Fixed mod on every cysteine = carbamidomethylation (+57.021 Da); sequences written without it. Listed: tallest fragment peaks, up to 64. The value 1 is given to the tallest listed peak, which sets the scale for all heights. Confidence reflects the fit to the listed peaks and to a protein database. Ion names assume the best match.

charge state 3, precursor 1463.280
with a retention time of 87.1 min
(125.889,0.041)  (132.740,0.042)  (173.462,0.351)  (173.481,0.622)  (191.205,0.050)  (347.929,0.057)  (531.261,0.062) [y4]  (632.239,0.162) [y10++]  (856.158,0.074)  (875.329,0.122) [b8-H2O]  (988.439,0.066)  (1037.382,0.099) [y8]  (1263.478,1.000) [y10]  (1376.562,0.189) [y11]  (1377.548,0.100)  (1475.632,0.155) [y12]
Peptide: ICVCDSGTILCDEVQCDEVTNCANVVIPEGECCPVCR, probability 60%
Measured neutral mass: 4386.818 Da

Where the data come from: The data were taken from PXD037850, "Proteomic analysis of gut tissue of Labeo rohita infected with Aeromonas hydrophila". The sample comes from Labeo rohita. Conditions of this sample: material: intestine tissue; treatment: vehicle (PBS injection); time: 48 hours post infection. Protease: trypsin. How were the spectra acquired? On Orbitrap Fusion, using HCD.